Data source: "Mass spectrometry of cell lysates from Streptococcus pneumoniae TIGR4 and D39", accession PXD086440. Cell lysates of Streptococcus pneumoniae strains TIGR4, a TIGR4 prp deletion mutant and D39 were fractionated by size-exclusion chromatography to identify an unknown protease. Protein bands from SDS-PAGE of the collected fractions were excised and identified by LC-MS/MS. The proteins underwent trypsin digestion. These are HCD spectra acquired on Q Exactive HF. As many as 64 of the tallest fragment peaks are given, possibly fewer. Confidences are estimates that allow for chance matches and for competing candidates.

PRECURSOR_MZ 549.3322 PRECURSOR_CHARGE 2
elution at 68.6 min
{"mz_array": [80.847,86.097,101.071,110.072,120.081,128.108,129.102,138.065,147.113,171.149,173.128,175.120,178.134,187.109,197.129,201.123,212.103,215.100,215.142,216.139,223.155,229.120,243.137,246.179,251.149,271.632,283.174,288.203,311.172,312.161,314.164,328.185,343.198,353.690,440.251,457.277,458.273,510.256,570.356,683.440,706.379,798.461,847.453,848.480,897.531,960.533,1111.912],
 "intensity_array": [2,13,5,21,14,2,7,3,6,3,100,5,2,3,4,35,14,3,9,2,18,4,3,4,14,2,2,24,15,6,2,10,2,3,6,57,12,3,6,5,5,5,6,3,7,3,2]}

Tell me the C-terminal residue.
Lysine (K).

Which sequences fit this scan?
TVVDLLPNVK (near certain)

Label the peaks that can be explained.
147.113 y1
246.179 y2
457.277 y4
570.356 y5
683.440 y6
798.461 y7
897.531 y8
201.123 b2
129.102 y1-H2O
343.198 y3-NH3
440.251 y4-NH3
173.128 a2
212.103 internal PN
215.100 internal VD
328.185 internal VDL
86.097 imm(L/I)

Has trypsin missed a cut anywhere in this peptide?
None present.

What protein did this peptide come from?
Pseudouridine synthase (rluB, A0A0H2ZM97, Streptococcus pneumoniae), residues 82 to 91.

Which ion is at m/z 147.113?
mz=147.113; ion=y1; description=the last residue (K), charge 1+